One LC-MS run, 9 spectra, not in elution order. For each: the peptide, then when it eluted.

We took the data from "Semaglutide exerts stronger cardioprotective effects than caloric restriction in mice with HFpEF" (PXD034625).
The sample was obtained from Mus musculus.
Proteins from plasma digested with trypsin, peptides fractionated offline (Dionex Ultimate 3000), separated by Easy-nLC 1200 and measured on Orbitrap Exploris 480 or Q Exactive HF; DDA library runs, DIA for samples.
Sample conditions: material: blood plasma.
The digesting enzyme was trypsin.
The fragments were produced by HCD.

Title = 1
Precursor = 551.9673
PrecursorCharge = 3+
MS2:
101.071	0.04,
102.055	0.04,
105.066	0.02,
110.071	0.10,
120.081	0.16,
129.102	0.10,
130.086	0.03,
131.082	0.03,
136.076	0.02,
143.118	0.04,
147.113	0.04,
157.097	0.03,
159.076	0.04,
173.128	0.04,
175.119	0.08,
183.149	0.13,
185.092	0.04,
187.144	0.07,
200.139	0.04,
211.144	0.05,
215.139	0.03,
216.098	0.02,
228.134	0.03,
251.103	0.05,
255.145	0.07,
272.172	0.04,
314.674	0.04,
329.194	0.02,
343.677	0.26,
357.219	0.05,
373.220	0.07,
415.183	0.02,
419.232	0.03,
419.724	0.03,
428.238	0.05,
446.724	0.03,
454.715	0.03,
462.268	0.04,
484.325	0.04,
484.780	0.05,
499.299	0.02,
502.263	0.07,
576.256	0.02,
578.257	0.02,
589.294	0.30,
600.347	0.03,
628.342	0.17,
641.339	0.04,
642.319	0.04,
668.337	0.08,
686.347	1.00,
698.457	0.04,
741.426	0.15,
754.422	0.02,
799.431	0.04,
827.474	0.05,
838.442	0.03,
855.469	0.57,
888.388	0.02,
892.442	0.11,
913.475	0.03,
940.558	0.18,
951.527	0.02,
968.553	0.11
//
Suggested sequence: TLRQELNLPSETPR
How sure: near certain, 99%
Assigned peaks:
- y1, 175.119
- y2, 272.172
- y3, 373.220
- y4, 502.263
- y5, 589.294
- y6, 686.347
- y6^2+, 343.677
- y7, 799.431
- y8, 913.475
- b2, 215.139
- b4, 499.299
- b5, 628.342
- b5^2+, 314.674
- b6, 741.426
- b7, 855.469
- b7^2+, 428.238
- b8, 968.553
- b8^2+, 484.780
- b11^2+, 641.339
- y2-NH3, 255.145
- y6-H2O, 668.337
- b7-NH3, 838.442
- b7-H2O^2+, 419.232
- b7-NH3^2+, 419.724
- b8-NH3, 951.527
- a2, 187.144
- a5, 600.347
- a7, 827.474
- a8, 940.558
- internal PS-CO, 157.097
- internal LP-CO, 183.149
- internal PS, 185.092
- internal LN-CO, 200.139
- internal LP, 211.144
- internal LN, 228.134
- internal PSET, 415.183
- imm Q, 101.071
- imm E, 102.055
Retention time: 27.8 min

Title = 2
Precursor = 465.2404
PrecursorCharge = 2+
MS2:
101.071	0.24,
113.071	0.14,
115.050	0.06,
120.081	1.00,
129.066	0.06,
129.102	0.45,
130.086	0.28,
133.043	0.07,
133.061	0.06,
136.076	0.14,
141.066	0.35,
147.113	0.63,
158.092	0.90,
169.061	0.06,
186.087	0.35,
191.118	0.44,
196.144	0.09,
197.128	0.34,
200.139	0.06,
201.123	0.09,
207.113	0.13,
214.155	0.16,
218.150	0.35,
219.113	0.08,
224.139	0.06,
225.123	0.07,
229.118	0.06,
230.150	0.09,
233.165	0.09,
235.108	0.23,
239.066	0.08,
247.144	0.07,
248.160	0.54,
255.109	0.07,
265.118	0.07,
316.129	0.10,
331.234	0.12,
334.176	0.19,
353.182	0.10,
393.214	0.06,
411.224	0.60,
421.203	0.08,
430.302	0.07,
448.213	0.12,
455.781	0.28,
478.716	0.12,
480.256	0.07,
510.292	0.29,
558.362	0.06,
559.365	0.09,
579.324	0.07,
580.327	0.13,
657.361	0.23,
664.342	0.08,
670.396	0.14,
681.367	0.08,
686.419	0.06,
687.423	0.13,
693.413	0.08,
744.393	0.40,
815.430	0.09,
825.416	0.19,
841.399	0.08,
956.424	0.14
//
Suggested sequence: NASFVYTK
How sure: near certain, 99%
Assigned peaks:
- y1, 147.113
- y2, 248.160
- y3, 411.224
- y4, 510.292
- y5, 657.361
- y6, 744.393
- y7, 815.430
- b2, 186.087
- y1-H2O, 129.102
- y1-NH3, 130.086
- y2-H2O, 230.150
- y3-H2O, 393.214
- b2-NH3, 169.061
- b3-H2O, 255.109
- a2, 158.092
- internal SF-CO, 207.113
- internal SF, 235.108
- internal FV, 247.144
- internal YT, 265.118
- internal SFV, 334.176
- imm F, 120.081
- imm Y, 136.076
Likely also present: QLQQVIAK [z=2] - y2 218.150, y3 331.234, y4 430.302, y5 558.362, y6 686.419
Retention time: 18.3 min

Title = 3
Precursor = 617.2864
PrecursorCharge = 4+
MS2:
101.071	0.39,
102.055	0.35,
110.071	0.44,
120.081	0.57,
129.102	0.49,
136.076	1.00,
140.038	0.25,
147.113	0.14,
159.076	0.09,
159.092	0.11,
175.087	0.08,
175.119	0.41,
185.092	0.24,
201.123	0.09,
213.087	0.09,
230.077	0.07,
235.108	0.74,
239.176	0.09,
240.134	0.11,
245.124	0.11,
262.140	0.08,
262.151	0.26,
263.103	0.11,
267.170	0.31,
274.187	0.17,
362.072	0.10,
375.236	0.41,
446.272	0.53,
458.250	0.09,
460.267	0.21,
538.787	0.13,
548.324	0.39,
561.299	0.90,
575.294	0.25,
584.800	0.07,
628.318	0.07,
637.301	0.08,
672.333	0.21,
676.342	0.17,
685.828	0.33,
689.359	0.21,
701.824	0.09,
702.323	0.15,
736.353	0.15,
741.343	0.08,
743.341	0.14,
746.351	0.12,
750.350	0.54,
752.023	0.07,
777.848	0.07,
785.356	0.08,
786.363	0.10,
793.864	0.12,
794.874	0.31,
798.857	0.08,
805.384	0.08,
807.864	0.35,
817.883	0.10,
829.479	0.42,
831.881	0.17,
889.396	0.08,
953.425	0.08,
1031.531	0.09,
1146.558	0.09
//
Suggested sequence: DPGERFPLSFHSDEYQDALSR
How sure: near certain, 99%
Assigned peaks:
- y1, 175.119
- y2, 262.151
- y3, 375.236
- y4, 446.272
- y5, 561.299
- y6, 689.359
- y13^2+, 777.848
- y19^3+, 752.023
- b2, 213.087
- b6, 702.323
- b10, 1146.558
- b12^2+, 685.828
- b13^2+, 743.341
- b14^2+, 807.864
- b15^2+, 889.396
- b16^2+, 953.425
- y2-NH3, 245.124
- y6-NH3, 672.333
- b14-H2O^2+, 798.857
- a2, 185.092
- internal LS, 201.123
- internal SF, 235.108
- imm Q, 101.071
- imm E, 102.055
- imm H, 110.071
- imm F, 120.081
- imm Y, 136.076
Retention time: 41.5 min

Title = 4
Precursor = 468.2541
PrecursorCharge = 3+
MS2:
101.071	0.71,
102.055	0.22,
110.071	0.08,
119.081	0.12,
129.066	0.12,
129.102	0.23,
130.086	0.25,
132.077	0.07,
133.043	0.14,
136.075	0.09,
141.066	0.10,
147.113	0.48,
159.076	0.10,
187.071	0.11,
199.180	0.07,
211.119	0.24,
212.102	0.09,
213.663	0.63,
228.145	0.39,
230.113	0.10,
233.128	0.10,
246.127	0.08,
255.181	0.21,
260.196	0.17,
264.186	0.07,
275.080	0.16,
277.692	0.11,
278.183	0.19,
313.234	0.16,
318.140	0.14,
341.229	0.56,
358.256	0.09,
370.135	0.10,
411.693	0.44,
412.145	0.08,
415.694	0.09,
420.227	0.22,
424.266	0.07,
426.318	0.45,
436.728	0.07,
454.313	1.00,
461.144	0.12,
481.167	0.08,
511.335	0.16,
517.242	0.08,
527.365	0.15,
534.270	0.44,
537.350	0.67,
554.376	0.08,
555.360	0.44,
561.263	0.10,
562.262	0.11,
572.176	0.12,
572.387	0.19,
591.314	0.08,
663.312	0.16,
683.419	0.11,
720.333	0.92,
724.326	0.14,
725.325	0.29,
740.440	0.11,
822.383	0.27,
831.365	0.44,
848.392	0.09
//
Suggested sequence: ARLITQGENC[Carbamidomethyl]IK
How sure: near certain, 99%
Assigned peaks:
- y1, 147.113
- y2, 260.196
- y3, 420.227
- y4, 534.270
- y5, 663.312
- y6, 720.333
- y7, 848.392
- b2, 228.145
- b3, 341.229
- b4, 454.313
- b5, 555.360
- b5^2+, 278.183
- b6, 683.419
- b7, 740.440
- y1-H2O, 129.102
- y1-NH3, 130.086
- y4-NH3, 517.242
- y7-NH3, 831.365
- y7-H2O^2+, 415.694
- b2-NH3, 211.119
- b5-H2O, 537.350
- a3, 313.234
- a4, 426.318
- a5, 527.365
- internal GE-CO, 159.076
- internal GE, 187.071
- internal TQ-H2O, 212.102
- internal TQ, 230.113
- internal NC[Carbamidomethyl], 275.080
- internal GENC[Carbamidomethyl], 461.144
- imm Q, 101.071
- imm E, 102.055
- imm C(cam), 133.043
Retention time: 15.0 min

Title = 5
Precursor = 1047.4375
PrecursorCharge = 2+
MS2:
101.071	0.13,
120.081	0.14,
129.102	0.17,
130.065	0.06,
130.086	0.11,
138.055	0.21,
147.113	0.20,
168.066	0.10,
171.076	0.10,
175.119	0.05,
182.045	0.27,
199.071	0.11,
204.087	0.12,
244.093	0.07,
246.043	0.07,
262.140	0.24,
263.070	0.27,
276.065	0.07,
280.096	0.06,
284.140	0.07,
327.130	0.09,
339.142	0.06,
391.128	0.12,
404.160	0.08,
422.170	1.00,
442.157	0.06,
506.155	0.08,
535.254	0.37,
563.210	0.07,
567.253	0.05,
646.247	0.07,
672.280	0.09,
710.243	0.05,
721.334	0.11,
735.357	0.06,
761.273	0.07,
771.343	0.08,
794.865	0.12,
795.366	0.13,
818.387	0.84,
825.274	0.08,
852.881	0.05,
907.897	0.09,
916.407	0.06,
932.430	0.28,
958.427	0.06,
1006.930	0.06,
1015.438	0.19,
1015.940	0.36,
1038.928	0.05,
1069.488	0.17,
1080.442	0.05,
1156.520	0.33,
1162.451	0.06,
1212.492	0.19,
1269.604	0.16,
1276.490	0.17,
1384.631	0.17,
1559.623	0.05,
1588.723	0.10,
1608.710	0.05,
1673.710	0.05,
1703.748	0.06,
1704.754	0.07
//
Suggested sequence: DM[Oxidation]QDGFDISHNPWIC[Carbamidomethyl]DK
How sure: near certain, 99%
Assigned peaks:
- y1, 147.113
- y2, 262.140
- y3, 422.170
- y4, 535.254
- y5, 721.334
- y6, 818.387
- y7, 932.430
- y8, 1069.488
- y9, 1156.520
- y10, 1269.604
- y11, 1384.631
- y13, 1588.723
- y13^2+, 794.865
- y14, 1703.748
- y15^2+, 916.407
- b2, 263.070
- b3, 391.128
- b4, 506.155
- b6, 710.243
- b7, 825.274
- b10, 1162.451
- b11, 1276.490
- b13, 1559.623
- y1-H2O, 129.102
- y1-NH3, 130.086
- y3-H2O, 404.160
- y15-NH3^2+, 907.897
- b2-CH4SO, 199.071
- b3-CH4SO, 327.130
- b4-CH4SO, 442.157
- b6-CH4SO, 646.247
- b7-CH4SO, 761.273
- b11-CH4SO, 1212.492
- b14-CH4SO, 1608.710
- parent-CH4SO^2+, 1015.438
- parent-NH3^2+, 1038.928
- internal QD, 244.093
- internal C[Carbamidomethyl]D, 276.065
- internal PW, 284.140
- internal SHN, 339.142
- internal PWIC[Carbamidomethyl]D, 672.280
- imm Q, 101.071
- imm F, 120.081
- y13^2+ M+1, 795.366
- parent-CH4SO^2+ M+1, 1015.940
- y14 M+1, 1704.754
Retention time: 45.1 min

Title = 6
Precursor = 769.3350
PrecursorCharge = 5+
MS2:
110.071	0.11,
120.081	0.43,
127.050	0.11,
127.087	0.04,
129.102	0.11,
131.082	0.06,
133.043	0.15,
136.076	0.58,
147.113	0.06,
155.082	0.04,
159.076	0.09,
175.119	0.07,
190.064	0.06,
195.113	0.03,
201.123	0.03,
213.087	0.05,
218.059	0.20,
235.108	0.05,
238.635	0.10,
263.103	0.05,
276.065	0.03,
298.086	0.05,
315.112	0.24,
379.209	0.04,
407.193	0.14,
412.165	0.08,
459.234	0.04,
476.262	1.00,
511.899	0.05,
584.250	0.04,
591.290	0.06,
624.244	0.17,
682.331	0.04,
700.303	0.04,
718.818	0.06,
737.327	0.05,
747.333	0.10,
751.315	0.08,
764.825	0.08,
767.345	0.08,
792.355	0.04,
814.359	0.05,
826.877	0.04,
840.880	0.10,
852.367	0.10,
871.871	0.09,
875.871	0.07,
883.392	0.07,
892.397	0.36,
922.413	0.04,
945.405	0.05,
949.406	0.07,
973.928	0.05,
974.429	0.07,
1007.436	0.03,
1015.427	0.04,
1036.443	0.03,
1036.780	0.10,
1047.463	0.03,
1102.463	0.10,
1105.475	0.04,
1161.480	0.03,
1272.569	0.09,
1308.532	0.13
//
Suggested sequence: C[Carbamidomethyl]GPPPDISNGKHSGTEDFYPYNHGISYTC[Carbamidomethyl]DPGFR
How sure: near certain, 99%
Assigned peaks:
- y1, 175.119
- y3, 379.209
- y4, 476.262
- y4^2+, 238.635
- y5, 591.290
- y6, 751.315
- y7, 852.367
- y8, 1015.427
- y9, 1102.463
- y11, 1272.569
- y15^2+, 892.397
- y16^2+, 973.928
- y17^2+, 1047.463
- b2, 218.059
- b3, 315.112
- b4, 412.165
- b6, 624.244
- b7, 737.327
- y4-NH3, 459.234
- y15-H2O^2+, 883.392
- a1, 133.043
- a2, 190.064
- internal GP-CO, 127.087
- internal GT-CO, 131.082
- internal GP, 155.082
- internal GT, 159.076
- internal PP, 195.113
- internal IS, 201.123
- internal PD, 213.087
- internal DF-CO, 235.108
- internal DF, 263.103
- internal C[Carbamidomethyl]D, 276.065
- internal PPPD, 407.193
- internal PYNHGI, 682.331
- imm H, 110.071
- imm F, 120.081
- imm Y, 136.076
- y16^2+ M+1, 974.429
Retention time: 36.2 min

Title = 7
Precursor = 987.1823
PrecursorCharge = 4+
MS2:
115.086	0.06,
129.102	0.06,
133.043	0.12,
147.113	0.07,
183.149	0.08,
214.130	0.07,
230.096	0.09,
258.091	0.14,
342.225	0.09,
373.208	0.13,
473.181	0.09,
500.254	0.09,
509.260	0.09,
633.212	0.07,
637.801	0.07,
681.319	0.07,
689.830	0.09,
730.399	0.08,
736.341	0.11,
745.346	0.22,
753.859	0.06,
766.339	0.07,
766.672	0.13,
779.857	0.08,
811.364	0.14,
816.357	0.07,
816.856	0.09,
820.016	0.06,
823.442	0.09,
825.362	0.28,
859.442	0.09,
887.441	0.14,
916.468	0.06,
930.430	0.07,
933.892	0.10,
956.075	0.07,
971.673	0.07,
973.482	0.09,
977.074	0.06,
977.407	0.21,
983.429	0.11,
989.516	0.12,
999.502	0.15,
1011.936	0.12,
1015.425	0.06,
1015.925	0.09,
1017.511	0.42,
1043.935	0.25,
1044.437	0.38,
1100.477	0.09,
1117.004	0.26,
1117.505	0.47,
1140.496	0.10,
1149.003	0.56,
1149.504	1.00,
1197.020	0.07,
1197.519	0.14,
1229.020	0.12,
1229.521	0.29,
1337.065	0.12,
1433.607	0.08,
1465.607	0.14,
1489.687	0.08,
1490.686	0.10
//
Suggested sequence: GRKPYQEGTPC[Carbamidomethyl]SQC[Carbamidomethyl]PLGYSC[Carbamidomethyl]ENSLC[Carbamidomethyl]EPM[Oxidation]RNPEK
How sure: near certain, 99%
Assigned peaks:
- y1, 147.113
- y3, 373.208
- y7, 887.441
- y12, 1490.686
- y15^2+, 933.892
- y16^2+, 1015.425
- y17^2+, 1043.935
- y18^2+, 1100.477
- y19^2+, 1149.003
- y19^3+, 766.339
- y20^2+, 1229.020
- y24^3+, 977.074
- b2, 214.130
- b3, 342.225
- b6, 730.399
- b7, 859.442
- b8, 916.468
- b9, 1017.511
- b9^2+, 509.260
- b11^2+, 637.801
- b12^2+, 681.319
- b13, 1489.687
- b13^2+, 745.346
- b14^2+, 825.362
- b16^2+, 930.430
- b25^2+, 1465.607
- b25^3+, 977.407
- y1-H2O, 129.102
- y7-CH4SO, 823.442
- y16-CH4SO^2+, 983.429
- y17-CH4SO^2+, 1011.936
- y19-CH4SO^2+, 1117.004
- y19-NH3^2+, 1140.496
- y20-CH4SO^2+, 1197.020
- b9-H2O, 999.502
- b9-H2O^2+, 500.254
- b13-H2O^2+, 736.341
- b14-H2O^2+, 816.357
- b14-NH3^2+, 816.856
- a9, 989.516
- internal PC[Carbamidomethyl]-CO, 230.096
- internal PC[Carbamidomethyl], 258.091
- internal PC[Carbamidomethyl]SQ, 473.181
- internal PC[Carbamidomethyl]SQC[Carbamidomethyl], 633.212
- imm C(cam), 133.043
- y19^3+ M+1, 766.672
- y16^2+ M+1, 1015.925
- y17^2+ M+1, 1044.437
- y19-CH4SO^2+ M+1, 1117.505
- y19^2+ M+1, 1149.504
- y20-CH4SO^2+ M+1, 1197.519
- y20^2+ M+1, 1229.521
Retention time: 21.4 min

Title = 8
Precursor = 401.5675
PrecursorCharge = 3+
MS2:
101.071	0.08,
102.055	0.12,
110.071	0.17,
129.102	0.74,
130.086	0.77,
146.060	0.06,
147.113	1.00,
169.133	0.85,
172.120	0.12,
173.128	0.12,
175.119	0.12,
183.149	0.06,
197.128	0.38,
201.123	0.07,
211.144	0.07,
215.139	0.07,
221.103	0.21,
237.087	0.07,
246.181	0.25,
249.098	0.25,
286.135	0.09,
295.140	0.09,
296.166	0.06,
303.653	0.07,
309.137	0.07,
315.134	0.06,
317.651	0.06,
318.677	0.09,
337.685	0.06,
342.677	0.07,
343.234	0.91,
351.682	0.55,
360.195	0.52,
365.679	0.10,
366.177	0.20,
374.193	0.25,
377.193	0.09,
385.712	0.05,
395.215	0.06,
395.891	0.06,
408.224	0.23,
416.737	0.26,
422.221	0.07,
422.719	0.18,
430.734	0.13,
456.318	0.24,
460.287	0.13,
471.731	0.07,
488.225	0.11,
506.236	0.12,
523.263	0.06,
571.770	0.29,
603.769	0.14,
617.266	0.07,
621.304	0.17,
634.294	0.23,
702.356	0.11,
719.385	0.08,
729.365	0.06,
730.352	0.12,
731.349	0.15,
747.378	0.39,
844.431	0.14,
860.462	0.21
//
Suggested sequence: [Gln->pyro-Glu]-QHKEQLLPVK
How sure: near certain, 99%
Assigned peaks:
- y1, 147.113
- y2, 246.181
- y3, 343.234
- y3^2+, 172.120
- y4, 456.318
- b2, 249.098
- b3, 377.193
- b4, 506.236
- b5, 634.294
- b5^2+, 317.651
- b6, 747.378
- b6^2+, 374.193
- b7, 860.462
- b7^2+, 430.734
- y1-H2O, 129.102
- y1-NH3, 130.086
- b4-H2O, 488.225
- b5-NH3, 617.266
- b5-NH3^2+, 309.137
- b6-H2O, 729.365
- b6-NH3, 730.352
- b6-NH3^2+, 365.679
- b7-NH3^2+, 422.221
- a2, 221.103
- a6, 719.385
- parent-NH3^3+, 395.891
- internal PV-CO, 169.133
- internal LP-CO, 183.149
- internal PV, 197.128
- internal LP, 211.144
- internal HKEQ, 523.263
- imm Q, 101.071
- imm E, 102.055
- imm H, 110.071
Retention time: 18.8 min

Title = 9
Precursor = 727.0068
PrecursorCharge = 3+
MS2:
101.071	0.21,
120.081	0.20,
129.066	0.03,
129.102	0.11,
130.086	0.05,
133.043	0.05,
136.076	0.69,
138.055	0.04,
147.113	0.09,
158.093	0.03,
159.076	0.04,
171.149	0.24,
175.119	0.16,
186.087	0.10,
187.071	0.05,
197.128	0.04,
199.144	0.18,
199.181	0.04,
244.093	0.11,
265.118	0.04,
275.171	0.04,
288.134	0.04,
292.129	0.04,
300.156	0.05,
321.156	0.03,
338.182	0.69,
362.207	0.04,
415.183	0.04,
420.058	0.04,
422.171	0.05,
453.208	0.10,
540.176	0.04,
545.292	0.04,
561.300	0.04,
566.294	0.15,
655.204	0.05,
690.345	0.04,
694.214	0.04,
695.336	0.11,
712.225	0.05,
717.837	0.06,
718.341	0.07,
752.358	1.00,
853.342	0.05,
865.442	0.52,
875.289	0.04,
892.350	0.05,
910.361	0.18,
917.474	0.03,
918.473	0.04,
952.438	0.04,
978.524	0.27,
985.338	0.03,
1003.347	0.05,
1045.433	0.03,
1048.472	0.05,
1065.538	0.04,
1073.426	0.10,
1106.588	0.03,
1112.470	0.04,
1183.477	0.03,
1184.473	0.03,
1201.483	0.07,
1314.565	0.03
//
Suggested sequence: VVYTC[Carbamidomethyl]DDGYQLLGEIDYR
How sure: near certain, 99%
Assigned peaks:
- y1, 175.119
- y2, 338.182
- y3, 453.208
- y4, 566.294
- y5, 695.336
- y6, 752.358
- y7, 865.442
- y8, 978.524
- y9, 1106.588
- b2, 199.144
- b3, 362.207
- b7, 853.342
- b8, 910.361
- b9, 1073.426
- b10, 1201.483
- b11, 1314.565
- y1-NH3, 158.093
- y2-NH3, 321.156
- b8-H2O, 892.350
- b10-H2O, 1183.477
- a2, 171.149
- a9, 1045.433
- internal GE-CO, 159.076
- internal GE, 187.071
- internal YT, 265.118
- internal YQ, 292.129
- internal LGE, 300.156
- internal GEID, 415.183
- internal YTC[Carbamidomethyl]D, 540.176
- imm Q, 101.071
- imm C(cam), 133.043
- imm Y, 136.076
- b10-H2O M+1, 1184.473
Retention time: 53.6 min